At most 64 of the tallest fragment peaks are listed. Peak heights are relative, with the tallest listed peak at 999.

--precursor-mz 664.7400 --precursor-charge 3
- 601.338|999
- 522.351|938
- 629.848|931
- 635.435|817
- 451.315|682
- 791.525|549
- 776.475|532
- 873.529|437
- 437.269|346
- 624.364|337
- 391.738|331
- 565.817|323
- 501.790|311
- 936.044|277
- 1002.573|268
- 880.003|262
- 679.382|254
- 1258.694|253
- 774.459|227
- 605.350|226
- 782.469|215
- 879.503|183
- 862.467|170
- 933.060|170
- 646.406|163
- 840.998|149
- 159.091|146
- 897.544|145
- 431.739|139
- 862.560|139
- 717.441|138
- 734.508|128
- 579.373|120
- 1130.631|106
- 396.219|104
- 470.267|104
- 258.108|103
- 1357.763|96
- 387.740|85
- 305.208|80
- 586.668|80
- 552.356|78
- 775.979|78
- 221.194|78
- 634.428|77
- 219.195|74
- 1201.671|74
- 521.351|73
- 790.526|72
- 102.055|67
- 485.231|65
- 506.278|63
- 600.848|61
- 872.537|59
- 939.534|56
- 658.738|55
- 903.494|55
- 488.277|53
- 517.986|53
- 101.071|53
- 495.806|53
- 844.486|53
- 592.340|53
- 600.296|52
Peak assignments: 522.351 is y2, 635.435 is y3, 451.315 is y1, 791.525 is y5, 873.529 is b6, 1002.573 is b7, 1258.694 is b10, 774.459 is b5, 646.406 is b3, 862.560 is y6, 717.441 is b4, 734.508 is y4, 1130.631 is b8, 1357.763 is b11, 1201.671 is b9, 102.055 is E immonium, 658.738 is precursor-H2O^3, 101.071 is Q immonium, 495.806 is y7^2
First choice: (+304.21)-ELVAGVEQAGVLAK(+304.21) (secure, 99%)
Mods: an iTRAQ 8-plex tag on the N-terminus and an iTRAQ 8-plex tag on K14 | Chemical formula: C75[13C]14H154N22[15N]2O26 | Theoretical neutral mass: 1991.1876 Da | Share of listed intensity explained: 39% | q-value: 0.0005 | Protein: ABC1 atypical kinase-like domain-containing protein (PHATRDRAFT_bd474, B7S438) | Position in protein: 358-371 | Neutral mass: 1991.198 Da | Residues the ladder does not order: E1-V3

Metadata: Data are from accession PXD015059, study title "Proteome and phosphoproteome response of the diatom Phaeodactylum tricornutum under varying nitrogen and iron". Material from Phaeodactylum tricornutum was analysed. Sample details: material: cells. Protease for the digest: trypsin. Spectrometer: LTQ Orbitrap Velos.